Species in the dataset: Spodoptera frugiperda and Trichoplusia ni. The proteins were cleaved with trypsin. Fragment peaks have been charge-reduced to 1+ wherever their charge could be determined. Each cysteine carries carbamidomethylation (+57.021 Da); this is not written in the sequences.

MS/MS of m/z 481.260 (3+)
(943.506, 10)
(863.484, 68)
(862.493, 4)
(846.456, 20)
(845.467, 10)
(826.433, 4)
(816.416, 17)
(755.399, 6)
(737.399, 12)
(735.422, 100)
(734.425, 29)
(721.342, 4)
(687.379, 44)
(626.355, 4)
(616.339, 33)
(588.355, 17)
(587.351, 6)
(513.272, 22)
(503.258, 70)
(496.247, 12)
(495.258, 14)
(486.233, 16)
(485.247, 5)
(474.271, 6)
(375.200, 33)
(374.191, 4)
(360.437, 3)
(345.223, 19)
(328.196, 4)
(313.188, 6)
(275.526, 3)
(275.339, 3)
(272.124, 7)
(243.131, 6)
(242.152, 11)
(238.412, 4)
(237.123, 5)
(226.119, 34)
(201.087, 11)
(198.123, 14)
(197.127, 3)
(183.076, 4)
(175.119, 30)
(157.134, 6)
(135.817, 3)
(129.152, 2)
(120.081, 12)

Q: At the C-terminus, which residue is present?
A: R (arginine).

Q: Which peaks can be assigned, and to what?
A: y1 (175.119), int(AE-H2O) (183.076), int(AE) (201.087), b2 (242.152), y4-H2O 2+ (243.131), int(AEA) (272.124), b3 (313.188), y3 (375.200), y4-H2O (485.247), y4-NH3 (486.233), b5-H2O (495.258), b5-NH3 (496.247), y4 (503.258), b5 (513.272), y5 (616.339), b6 (626.355), y6 (687.379), b7 (755.399), y7 (816.416), b8 (826.433)

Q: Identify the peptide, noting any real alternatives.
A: QLAEALEALQAER, probability 99%

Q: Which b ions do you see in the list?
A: b2, b3, b5, b6, b7 and b8.

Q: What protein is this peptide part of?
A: SFRICE_005175 (SFRICE_005175, A0A2H1WQT2, Spodoptera frugiperda), residues 231 to 243; the same sequence is also encoded elsewhere (other genes: 2).

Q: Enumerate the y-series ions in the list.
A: y1, y3, y4, y5, y6 and y7.